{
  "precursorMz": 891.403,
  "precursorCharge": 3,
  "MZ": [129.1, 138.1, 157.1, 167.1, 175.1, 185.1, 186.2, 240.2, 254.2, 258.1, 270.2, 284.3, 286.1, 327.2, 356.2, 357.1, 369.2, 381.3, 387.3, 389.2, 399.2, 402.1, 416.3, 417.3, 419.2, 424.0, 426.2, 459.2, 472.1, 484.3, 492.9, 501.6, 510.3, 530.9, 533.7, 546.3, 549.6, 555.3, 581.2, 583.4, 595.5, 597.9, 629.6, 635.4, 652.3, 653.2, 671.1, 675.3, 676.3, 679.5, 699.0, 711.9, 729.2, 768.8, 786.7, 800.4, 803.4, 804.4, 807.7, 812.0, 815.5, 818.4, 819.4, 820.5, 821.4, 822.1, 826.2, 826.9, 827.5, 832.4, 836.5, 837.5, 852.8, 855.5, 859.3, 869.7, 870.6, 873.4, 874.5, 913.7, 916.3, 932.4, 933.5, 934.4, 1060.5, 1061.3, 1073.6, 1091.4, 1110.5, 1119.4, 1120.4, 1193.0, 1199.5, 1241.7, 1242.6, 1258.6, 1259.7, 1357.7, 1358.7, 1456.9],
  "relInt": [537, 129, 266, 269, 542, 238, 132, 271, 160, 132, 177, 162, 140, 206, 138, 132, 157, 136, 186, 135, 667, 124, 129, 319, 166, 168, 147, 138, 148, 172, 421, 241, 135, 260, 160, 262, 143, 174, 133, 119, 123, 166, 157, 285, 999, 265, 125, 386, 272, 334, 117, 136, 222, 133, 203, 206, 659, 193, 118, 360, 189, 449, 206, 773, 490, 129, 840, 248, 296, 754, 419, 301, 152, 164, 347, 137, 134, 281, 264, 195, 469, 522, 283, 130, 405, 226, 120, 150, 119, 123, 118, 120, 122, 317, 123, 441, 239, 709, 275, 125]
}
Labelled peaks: 652.3 b8-H3PO4, 1357.7 y11-H3PO4, 399.2 b5, 803.4 y6, 175.1 y1, 129.1 b2, 932.4 y7, 916.3 b10-H2O, 1258.6 y10-H3PO4, 836.5 b10-H3PO4, 1060.5 y8, 675.3 y5, 417.3 y3, 933.5 y7 isotope, 1358.7 y11-H3PO4 isotope, 157.1 y1-H2O, 653.2 b8-H3PO4 isotope, 546.3 y4, 530.9 y8 2+, 1259.7 y10-H3PO4 isotope, 1061.3 y8 isotope, 913.7 y15 2+, 804.4 y6 isotope, 555.3 a7, 286.1 y2-H2O, 822.1 b17-H3PO4 2+, 595.5 y9 2+, 1119.4 b21-H2O 2+ or b13-H3PO4, 1199.5 b13-H2O, 583.4 b7
Match: AGGGRPSS[Phospho]PSPSVVS[Phospho]EKEKEELER
Estimated probability: 70%
Other possibilities: AGGGRPSSPS[Phospho]PSVVS[Phospho]EKEKEELER, 25%
Same sequence; the site is what is uncertain.
Organism: Mus musculus

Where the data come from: Taxonomy: Mus musculus. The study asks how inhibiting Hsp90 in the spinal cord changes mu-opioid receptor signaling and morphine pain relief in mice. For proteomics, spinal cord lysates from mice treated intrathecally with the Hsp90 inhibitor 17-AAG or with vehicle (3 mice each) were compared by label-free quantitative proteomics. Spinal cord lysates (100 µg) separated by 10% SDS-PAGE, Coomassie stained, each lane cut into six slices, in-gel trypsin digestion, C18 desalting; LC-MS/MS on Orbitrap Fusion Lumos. Sample details: material: spinal cord lysate; extract: SDS-PAGE gel slice, in-gel trypsin digest. The measurements were made on Orbitrap Fusion Lumos. The fragment scans are low resolution (about ±0.5 m/z).